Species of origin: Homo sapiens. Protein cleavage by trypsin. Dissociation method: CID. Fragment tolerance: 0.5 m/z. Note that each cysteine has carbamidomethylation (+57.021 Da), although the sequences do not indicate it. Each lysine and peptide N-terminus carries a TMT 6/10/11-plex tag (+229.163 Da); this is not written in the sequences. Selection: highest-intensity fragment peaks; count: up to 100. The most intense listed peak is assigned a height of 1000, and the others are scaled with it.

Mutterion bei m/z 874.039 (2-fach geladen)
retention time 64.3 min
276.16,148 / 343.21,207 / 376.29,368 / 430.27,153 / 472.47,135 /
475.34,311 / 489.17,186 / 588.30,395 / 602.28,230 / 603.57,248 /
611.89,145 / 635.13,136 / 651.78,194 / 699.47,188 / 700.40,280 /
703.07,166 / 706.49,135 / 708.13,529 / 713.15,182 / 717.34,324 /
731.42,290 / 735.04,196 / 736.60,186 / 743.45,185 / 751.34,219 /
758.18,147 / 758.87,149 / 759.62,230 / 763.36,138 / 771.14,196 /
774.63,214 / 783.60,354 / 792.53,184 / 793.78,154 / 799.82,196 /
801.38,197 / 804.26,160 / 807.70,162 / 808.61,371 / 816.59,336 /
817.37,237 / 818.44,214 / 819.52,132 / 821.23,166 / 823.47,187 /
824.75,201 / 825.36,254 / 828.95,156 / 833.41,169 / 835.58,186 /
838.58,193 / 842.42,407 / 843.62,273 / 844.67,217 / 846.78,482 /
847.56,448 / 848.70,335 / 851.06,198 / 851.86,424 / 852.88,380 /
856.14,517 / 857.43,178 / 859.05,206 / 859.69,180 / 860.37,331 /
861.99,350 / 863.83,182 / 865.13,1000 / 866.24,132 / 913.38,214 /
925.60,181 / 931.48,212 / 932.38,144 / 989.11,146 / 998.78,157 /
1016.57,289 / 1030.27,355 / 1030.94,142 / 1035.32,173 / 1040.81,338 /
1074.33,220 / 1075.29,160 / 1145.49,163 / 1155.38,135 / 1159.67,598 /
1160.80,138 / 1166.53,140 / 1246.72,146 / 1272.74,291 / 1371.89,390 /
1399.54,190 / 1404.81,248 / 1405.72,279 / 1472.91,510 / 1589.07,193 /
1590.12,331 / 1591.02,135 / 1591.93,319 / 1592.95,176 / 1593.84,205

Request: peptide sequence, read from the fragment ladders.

Converting the precursor at m/z 874.039 (2+) to neutral mass gives 1746.063 Da.

y series from the C-terminal end, starting value H2O + H+ (19.018):
y1 376.29: +357.27 = K(+229.16)
y2 475.34: +99.05 = V
y3 588.30: +112.96 = L/I
y4 717.34: +129.04 = E
y5 816.59: +99.25 = V
y7 1016.57: +199.98 = possibly A + E, or L/I + S, or T + V (order not shown)
y9 1246.72: +230.15 = possibly D + D, or E + T, or M + V (order not shown)
y11 1404.81: +158.09 = possibly A + S, or G + T (order not shown)
End of the y ladder to MH+: 342.26 = L/I with the terminal +229.16

b series, reading in from the N-terminus, initial value a proton (1.007):
b1 343.21: +342.20 = L/I with the terminal +229.16
b2 430.27: +87.06 = S
b4 602.28: +172.01 = possibly A + T, or D + G (order not shown)
b5 731.42: +129.14 = E
b7 931.48: +200.06 = possibly A + E, or L/I + S, or T + V (order not shown)
b9 1159.67: +228.19 = possibly D + L/I, or E + V, or M + P, or N + N (order not shown)
b10 1272.74: +113.07 = L/I
b11 1371.89: +99.15 = V
From the last b ion to the whole peptide (MH+, less water): 357.17 = K(+229.16)

Given the precursor mass, the b ion at 430.27 and the y ion at 1246.72 break bonds that are 71.09 apart: A
Given the precursor mass, the b ion at 602.28 and the y ion at 1246.72 break bonds that are 100.92 apart: T

From these steps alone: LSATE{200.06}VELVK. L stands for leucine or isoleucine, which have the same mass.

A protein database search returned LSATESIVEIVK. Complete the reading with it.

Gap 200.06 -> SI (200.116)
Calculated mass 1746.054 Da; observed 1746.063 Da.

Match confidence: 99%
Annotated peaks:
| m/z | ion |
|---|---|
| 343.21 | b1 |
| 376.29 | y1 |
| 430.27 | b2 |
| 475.34 | y2 |
| 588.30 | y3 |
| 602.28 | b4 |
| 699.47 | y4-H2O |
| 700.40 | y4-NH3 |
| 703.07 | y11²⁺ |
| 717.34 | y4 |
| 731.42 | b5 |
| 816.59 | y5 |
| 865.13 | precursor-H2O²⁺ |
| 931.48 | b7 |
| 932.38 | b7+i |
| 1016.57 | y7 |
| 1159.67 | b9 |
| 1160.80 | b9+i |
| 1246.72 | y9 |
| 1272.74 | b10 |
| 1371.89 | b11 |
| 1404.81 | y11 |